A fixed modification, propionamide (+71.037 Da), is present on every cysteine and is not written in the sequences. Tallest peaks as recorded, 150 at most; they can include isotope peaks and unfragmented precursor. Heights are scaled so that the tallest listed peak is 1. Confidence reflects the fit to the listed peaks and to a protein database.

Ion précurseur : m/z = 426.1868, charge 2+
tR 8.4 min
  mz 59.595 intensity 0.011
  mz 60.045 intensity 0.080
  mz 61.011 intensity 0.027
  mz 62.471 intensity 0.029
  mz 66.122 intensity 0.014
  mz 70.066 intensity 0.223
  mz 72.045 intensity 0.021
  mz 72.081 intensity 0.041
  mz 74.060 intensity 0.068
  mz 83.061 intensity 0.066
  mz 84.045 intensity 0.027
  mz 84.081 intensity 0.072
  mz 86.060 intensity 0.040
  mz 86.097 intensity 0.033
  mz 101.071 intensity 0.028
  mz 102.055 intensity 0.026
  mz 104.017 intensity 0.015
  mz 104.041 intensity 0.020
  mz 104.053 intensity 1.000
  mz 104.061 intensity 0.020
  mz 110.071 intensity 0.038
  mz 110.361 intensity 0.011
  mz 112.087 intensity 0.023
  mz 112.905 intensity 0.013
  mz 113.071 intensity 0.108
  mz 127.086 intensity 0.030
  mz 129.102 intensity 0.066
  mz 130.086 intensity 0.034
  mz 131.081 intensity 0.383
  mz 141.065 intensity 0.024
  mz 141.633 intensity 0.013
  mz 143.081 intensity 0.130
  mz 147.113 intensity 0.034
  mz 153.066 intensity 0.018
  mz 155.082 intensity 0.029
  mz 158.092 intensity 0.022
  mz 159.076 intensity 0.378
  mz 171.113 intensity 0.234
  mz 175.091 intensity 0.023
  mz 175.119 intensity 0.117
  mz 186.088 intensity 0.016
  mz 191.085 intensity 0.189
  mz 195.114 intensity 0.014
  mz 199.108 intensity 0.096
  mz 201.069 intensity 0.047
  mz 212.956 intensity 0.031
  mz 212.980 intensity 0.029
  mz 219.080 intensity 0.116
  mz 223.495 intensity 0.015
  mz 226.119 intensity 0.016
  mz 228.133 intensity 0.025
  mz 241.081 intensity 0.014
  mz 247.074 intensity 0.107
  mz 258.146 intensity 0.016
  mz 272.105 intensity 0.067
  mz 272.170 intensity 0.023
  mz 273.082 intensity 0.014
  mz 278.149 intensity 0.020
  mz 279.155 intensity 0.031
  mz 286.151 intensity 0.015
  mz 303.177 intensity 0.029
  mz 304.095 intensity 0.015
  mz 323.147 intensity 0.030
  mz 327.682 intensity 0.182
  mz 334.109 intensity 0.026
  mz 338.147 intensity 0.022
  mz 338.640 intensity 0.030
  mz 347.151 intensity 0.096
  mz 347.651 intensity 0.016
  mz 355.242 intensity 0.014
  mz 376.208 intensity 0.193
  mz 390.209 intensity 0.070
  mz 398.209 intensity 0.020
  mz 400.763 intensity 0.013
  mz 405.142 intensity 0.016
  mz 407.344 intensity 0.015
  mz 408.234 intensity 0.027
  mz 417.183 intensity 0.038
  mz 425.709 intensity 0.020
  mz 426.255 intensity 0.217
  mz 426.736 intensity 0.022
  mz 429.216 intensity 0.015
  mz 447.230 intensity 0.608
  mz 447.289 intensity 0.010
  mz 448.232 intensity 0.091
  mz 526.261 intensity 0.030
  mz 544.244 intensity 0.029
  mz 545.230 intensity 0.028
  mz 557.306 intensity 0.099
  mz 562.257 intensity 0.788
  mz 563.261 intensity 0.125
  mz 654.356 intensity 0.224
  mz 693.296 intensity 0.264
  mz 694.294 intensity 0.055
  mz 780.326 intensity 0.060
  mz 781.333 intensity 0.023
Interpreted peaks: 175.119 -> y1 +R, 303.177 -> y2 +Q, 390.209 -> y3 +S, 447.230 -> y4 +G, 562.257 -> y5 +D, 693.296 -> y6 +M, 347.151 -> y6^2, 780.326 -> y7 +S, 159.076 -> b2 +AS, 405.142 -> b4 +MD, 158.092 -> y1-NH3, 286.151 -> y2-NH3, 429.216 -> y4-H2O, 544.244 -> y5-H2O, 545.230 -> y5-NH3, 338.147 -> y6-H2O^2, 338.640 -> y6-NH3^2, 141.065 -> b2-H2O, 272.105 -> b3-H2O, 131.081 -> a2, 417.183 -> p-H2O^2, 191.085 -> int SM-CO, 201.069 -> int SM-H2O, 219.080 -> int SM, 247.074 -> int MD, 304.095 -> int MDG, 60.045 -> immonium S, 84.045 -> immonium Q-NH3, 101.071 -> immonium Q, 104.053 -> immonium M, 112.087 -> immonium R-NH3, 347.651 -> y6^2+i, 448.232 -> y4+i, 563.261 -> y5+i, 694.294 -> y6+i, 781.333 -> y7+i
ID: ASMDGSQR
Reliability: 99%
Calculated monoisotopic mass: 850.3603 Da
Matched intensity: 63%
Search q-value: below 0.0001
From protein: Low-density lipoprotein receptor-related protein 2 (LRP2, F1N6H1)
Residues: 1582-1589
Species: Bos taurus

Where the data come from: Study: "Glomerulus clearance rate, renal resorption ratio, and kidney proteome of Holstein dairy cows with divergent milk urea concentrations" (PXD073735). This sample is of Bos taurus origin. The sample: strain: German Holstein; material: kidney cortex and medulla; medium: total mixed ration, 15% crude protein. Proteins were subjected to digestion with trypsin. Instrument = Q Exactive HF.